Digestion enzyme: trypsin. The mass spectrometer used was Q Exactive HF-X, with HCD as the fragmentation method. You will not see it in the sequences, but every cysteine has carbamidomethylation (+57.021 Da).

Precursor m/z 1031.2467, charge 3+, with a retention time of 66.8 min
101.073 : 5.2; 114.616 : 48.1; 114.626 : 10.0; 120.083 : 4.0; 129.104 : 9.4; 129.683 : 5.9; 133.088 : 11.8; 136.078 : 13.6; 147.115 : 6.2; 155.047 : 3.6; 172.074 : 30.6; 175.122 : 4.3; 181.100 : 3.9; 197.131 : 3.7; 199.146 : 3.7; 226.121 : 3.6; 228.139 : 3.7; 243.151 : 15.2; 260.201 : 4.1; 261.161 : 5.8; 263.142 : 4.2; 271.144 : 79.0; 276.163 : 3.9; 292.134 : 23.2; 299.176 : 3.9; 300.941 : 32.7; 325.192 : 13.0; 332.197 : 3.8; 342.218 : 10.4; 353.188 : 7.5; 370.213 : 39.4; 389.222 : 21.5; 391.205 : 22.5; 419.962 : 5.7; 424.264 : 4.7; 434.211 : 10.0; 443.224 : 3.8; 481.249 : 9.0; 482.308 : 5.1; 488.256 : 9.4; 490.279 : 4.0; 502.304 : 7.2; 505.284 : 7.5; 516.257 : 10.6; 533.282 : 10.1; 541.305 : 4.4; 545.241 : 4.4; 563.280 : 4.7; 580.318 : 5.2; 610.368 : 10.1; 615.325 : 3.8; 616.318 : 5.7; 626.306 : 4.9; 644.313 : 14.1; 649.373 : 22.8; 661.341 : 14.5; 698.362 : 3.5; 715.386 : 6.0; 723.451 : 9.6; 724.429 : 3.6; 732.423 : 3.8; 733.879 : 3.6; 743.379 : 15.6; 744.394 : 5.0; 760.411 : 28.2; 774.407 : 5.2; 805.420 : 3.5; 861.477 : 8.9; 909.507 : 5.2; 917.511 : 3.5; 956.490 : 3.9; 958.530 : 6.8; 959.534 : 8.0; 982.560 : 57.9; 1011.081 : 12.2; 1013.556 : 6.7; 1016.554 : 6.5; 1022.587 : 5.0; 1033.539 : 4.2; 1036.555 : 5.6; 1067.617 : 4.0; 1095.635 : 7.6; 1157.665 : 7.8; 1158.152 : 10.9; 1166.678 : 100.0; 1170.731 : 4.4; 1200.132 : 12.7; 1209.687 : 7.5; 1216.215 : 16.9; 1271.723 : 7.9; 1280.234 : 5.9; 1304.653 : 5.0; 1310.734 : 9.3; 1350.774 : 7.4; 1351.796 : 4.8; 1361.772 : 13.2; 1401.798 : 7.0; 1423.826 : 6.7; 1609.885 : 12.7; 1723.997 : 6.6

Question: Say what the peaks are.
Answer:
* 147.12 = y1 +K
* 261.16 = y3 +GG
* 332.20 = y4 +A
* 389.22 = y5 +G
* 502.30 = y6 +I
* 649.37 = y7 +F
* 325.19 = y7^2
* 982.56 = y10 +PHV
* 1095.64 = y11 +I
* 1209.69 = y12 +N
* 1310.73 = y13 +T
* 1423.83 = y14 +L
* 1609.89 = y16 +GE
* 1011.08 = y20^2
* 1067.62 = y21^2 +I
* 1166.68 = y23^2 +PT
* 1216.22 = y24^2 +V
* 1280.23 = y25^2 +Q
* 1361.77 = y26^2 +Y
* 172.07 = b2 +GN
* 271.14 = b3 +V
* 370.21 = b4 +V
* 533.28 = b5 +Y
* 661.34 = b6 +Q
* 760.41 = b7 +V
* 958.53 = b9 +PT
* 129.10 = y1-H2O
* 917.51 = y18-NH3^2
* 1157.67 = y23-H2O^2
* 1158.15 = y23-NH3^2
* 1271.72 = y25-NH3^2
* 155.05 = b2-NH3
* 353.19 = b4-NH3
* 516.26 = b5-NH3
* 644.31 = b6-NH3
* 743.38 = b7-NH3
* 243.15 = a3
* 342.22 = a4
* 505.28 = a5
* 197.13 = int VP
* 199.15 = int VV
* 228.14 = int QV
* 263.14 = int VY
* 292.13 = int YQ
* 299.18 = int GLQ
* 391.21 = int VYQ
* 482.31 = int PTIGL
* 488.26 = int YQVP
* 610.37 = int PTIGLQ
* 101.07 = imm Q
* 120.08 = imm F
* 136.08 = imm Y
* 959.53 = b9 isotope

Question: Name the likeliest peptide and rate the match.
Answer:
1. GNVVYQVPTIGLQLGELTNIPHVFIGAGGK	0.90

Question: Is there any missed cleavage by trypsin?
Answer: Count: 0.

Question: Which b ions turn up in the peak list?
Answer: b2, b3, b4, b5, b6, b7 and b9.

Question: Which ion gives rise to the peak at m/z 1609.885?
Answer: m/z 1609.885 is y16: the last 16 residues (GELTNIPHVFIGAGGK), charge 1+.